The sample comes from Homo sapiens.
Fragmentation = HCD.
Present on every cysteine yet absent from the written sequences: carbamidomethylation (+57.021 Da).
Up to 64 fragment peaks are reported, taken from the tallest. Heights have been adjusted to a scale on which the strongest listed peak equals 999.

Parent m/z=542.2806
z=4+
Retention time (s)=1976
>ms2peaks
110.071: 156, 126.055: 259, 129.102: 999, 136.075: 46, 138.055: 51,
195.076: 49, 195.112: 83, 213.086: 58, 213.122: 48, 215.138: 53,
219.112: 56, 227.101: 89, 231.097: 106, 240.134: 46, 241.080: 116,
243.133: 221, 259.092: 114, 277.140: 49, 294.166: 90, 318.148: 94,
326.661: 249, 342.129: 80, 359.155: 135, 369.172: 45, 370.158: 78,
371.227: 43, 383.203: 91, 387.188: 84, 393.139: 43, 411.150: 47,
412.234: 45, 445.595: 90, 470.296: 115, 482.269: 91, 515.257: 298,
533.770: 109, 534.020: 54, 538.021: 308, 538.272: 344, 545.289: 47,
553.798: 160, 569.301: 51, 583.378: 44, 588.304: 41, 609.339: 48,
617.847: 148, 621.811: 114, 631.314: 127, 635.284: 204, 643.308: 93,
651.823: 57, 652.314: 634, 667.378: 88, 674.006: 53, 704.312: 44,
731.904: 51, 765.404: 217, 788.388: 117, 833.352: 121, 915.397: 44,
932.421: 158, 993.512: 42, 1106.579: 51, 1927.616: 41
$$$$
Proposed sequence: KEESTEEVKIEVLHRPEN, 0.99
Molecular formula: C92H152N26O34 | Monoisotopic mass: 2165.0964 Da | Intensity explained: 66% | Bond coverage: 11 of 17 | Protein: Peptidyl-prolyl cis-trans isomerase FKBP7 (FKBP7, Q9Y680) | Order not fixed by the main ion series: K1-E3, S4-E6, P16-N18
Peaks accounted for: y5 652.314, prec-NH3^4+ 13C 538.272, prec-NH3^4+ 538.021, y4 515.257, y5^2+ 326.661, int(IE) 243.133, y6 765.404, y5-NH3 635.284, y9^2+ 553.798, b8 932.421, imm. H 110.071, y10^2+ 617.847, y3 359.155, b7 833.352, int(EE-H2O) 241.080, int(EVKI) 470.296, int(EE) 259.092, int(TE) 231.097, y5-NH3^2+ 318.148, b11-NH3^2+ 643.308, y6^2+ 383.203, int(HR) 294.166, int(PE) 227.101, y11^2+ 667.378, b3 387.188, y3-NH3 342.129, b3-NH3 370.158, int(TE-H2O) 213.086, b11^2+ 651.823, int(IE-CO) 215.138, y9 1106.579, y12^2+ 731.904, y10-NH3^2+ 609.339, y9-NH3^2+ 545.289, b2-H2O 240.134, b3-H2O 369.172, y10^3+ 412.234, b8-NH3 915.397, b6 704.312, int(KIE) 371.227, y8 993.512